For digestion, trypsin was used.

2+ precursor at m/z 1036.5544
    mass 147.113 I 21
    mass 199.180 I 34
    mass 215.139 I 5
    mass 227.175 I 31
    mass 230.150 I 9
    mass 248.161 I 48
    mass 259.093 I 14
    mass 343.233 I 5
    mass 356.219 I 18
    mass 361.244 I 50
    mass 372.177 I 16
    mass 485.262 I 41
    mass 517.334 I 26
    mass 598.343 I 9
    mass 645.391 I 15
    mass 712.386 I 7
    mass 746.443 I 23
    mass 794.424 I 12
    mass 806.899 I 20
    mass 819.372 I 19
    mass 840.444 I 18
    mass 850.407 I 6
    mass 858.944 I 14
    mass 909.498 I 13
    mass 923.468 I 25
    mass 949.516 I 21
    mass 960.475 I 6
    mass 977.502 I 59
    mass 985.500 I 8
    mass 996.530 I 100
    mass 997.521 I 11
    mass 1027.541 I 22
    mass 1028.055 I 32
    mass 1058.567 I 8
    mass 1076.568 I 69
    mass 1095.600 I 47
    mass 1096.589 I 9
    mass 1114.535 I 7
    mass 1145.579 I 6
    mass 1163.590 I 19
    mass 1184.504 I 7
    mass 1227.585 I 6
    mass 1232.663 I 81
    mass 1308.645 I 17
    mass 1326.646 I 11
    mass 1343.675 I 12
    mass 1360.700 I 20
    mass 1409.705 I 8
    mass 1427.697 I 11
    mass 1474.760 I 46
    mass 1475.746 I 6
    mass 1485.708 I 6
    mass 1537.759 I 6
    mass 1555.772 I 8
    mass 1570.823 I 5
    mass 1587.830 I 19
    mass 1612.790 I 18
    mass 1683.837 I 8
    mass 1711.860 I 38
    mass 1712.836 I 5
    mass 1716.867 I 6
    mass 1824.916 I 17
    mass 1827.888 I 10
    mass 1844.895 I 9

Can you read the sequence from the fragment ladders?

Precursor: m/z 1036.5544; charge: 2+; neutral mass: 2071.094 Da.

The y ladder begins at 19.018 (water plus a proton) and is read from the C-terminus:
y1 147.113: +128.095 = K
y2 248.161: +101.048 = T
y3 361.244: +113.083 = L/I
y 517.334: +156.090 = a gap that fits R, or G + V (order open)
y 645.391: +128.057 = Q
y 746.443: +101.052 = T
y 909.498: +163.055 = Y
y 996.530: +87.032 = S
y 1095.600: +99.070 = V
y 1232.663: +137.063 = H
y 1474.760: +242.097 = a gap that fits N + Q (order open)
y 1587.830: +113.070 = L/I
y 1716.867: +129.037 = E
The last y ion falls 355.23 short of MH+, which corresponds to a gap of unknown composition

Take a proton (1.007) as the start and read the b series from the N-terminus:
b2 227.175: +226.168 = possibly L/I + L/I
b3 356.219: +129.044 = E
b4 485.262: +129.043 = E
b5 598.343: +113.081 = L/I
b6 712.386: +114.043 = N
b7 840.444: +128.058 = Q
b8 977.502: +137.058 = H
b9 1076.568: +99.066 = V
b10 1163.590: +87.022 = S
b11 1326.646: +163.056 = Y
b12 1427.697: +101.051 = T
b13 1555.772: +128.075 = Q
b14 1612.790: +57.018 = G
b15 1711.860: +99.070 = V
Between the last b ion and the whole peptide (MH+ - H2O): 342.23 = a gap of unknown composition

Together the steps give {226.168}EELNQHVSYTQGVLTK, with each open stretch written as its mass. Leu and Ile weigh the same, so both are written L.

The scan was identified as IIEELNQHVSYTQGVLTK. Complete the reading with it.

226.168 Da is II, whose residues add up to 226.168.
The peptide's calculated mass is 2071.095 Da.

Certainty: 99%
Ions assigned:
y1	147.113
a2	199.180
int(LT)	215.139
b2	227.175
y2-H2O	230.150
y2	248.161
int(EE)	259.093
y3-H2O	343.233
b3	356.219
y3	361.244
int(IEE)	372.177
b4	485.262
y5	517.334
b5	598.343
y6	645.391
b6	712.386
y7	746.443
y14^2+	794.424
b14^2+	806.899
b7	840.444
y15^2+	858.944
y8	909.498
y16^2+	923.468
b8-NH3	960.475
b8	977.502
y9	996.530
precursor-H2O^2+	1027.541
precursor-NH3^2+	1028.055
b9-H2O	1058.567
b9	1076.568
y10	1095.600
b10-H2O	1145.579
b10	1163.590
y11	1232.663
b11-H2O	1308.645
b11	1326.646
y12-NH3	1343.675
y12	1360.700
b12-H2O	1409.705
b12	1427.697
y13	1474.760
b13-H2O	1537.759
b13	1555.772
y14-NH3	1570.823
y14	1587.830
b14	1612.790
b15	1711.860
y15	1716.867
b16	1824.916